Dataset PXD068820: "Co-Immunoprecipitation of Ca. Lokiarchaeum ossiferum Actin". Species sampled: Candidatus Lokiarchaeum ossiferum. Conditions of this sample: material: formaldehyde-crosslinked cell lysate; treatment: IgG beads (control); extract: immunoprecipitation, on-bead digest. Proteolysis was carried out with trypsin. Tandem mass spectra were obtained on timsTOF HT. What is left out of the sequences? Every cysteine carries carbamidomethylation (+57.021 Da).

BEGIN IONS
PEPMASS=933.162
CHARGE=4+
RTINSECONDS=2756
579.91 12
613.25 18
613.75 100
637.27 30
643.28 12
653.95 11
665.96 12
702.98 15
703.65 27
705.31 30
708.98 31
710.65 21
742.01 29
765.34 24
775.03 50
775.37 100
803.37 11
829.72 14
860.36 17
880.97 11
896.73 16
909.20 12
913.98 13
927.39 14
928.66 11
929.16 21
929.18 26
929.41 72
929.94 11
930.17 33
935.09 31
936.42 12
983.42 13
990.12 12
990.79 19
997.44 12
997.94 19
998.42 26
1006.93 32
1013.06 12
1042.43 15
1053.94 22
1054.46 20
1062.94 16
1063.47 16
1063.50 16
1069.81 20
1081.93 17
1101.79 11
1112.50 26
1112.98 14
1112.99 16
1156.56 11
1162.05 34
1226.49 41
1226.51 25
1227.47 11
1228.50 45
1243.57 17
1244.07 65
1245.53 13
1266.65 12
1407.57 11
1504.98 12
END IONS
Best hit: MYFLTAHHCGM(ox)GTASTAASIVVYW(ox)NYQNSTCR (25%); M(ox)YFLTAHHCGMGTASTAASIVVYW(ox)NYQNSTCR (5%)
Observed mass: 3728.619 Da
Annotated peaks (first sequence): 613.75 -> y9-H2O^2, 637.27 -> y5, 708.98 -> b20^3, 742.01 -> b21^3, 765.34 -> y6, 775.03 -> b22^3, 775.37 -> b22^3+i, 803.37 -> y12^2, 896.73 -> b24^3, 927.39 -> b17^2, 928.66 -> parent-H2O^4, 929.94 -> y15-H2O^2, 1042.43 -> y8, 1069.81 -> b28^3, 1112.50 -> b21^2, 1162.05 -> b22^2, 1226.51 -> y9-H2O, 1227.47 -> y9-NH3, 1243.57 -> b23^2, 1407.57 -> y10